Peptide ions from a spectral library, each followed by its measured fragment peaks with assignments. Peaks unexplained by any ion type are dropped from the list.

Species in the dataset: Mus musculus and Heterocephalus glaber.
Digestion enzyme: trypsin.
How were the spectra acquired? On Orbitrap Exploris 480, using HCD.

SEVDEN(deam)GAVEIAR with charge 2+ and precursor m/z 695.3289
175.120	116	y1
189.087	511	a2
215.103	143	internal VD
217.082	999	b2
245.077	102	internal DE
246.156	82	y2
316.151	122	b3
431.178	92	b4
488.284	230	y4
587.352	204	y5
658.393	142	y6
715.412	534	y7
830.439	897	y8
941.466	133	y9-H2O
959.482	511	y9
1074.509	848	y10
1173.583	343	y11
Posterior probability: 0.99

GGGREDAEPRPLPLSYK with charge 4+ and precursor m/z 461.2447
115.051	183	b2
129.103	241	y1-H2O
130.087	243	y1-NH3
136.076	304	Imm-Y
147.113	394	y1
254.159	107	internal PR
304.177	112	y5++
310.177	312	y2
397.208	319	y3
464.299	278	internal PRPL
513.244	278	b10++
535.822	985	y9++
572.243	338	b6
576.643	104	y15+++
576.982	136	y15+++ isotope
607.345	252	y5
609.305	95	b12-H2O++
618.310	999	b12++
643.279	345	b7
772.325	157	b8
Posterior probability: 0.99

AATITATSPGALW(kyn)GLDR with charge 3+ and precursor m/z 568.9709
143.082	213	b2
175.120	217	y1
226.119	434	b3-H2O
244.129	266	b3
460.252	673	y4
485.760	326	y9-H2O++
494.766	546	y9++
632.311	269	y5-H2O
633.302	440	y5-NH3
650.326	999	y5
699.372	230	b8-H2O
763.413	401	y6
834.452	199	y7
891.472	426	y8
988.527	529	y9
1176.615	192	y11
Posterior probability: 0.90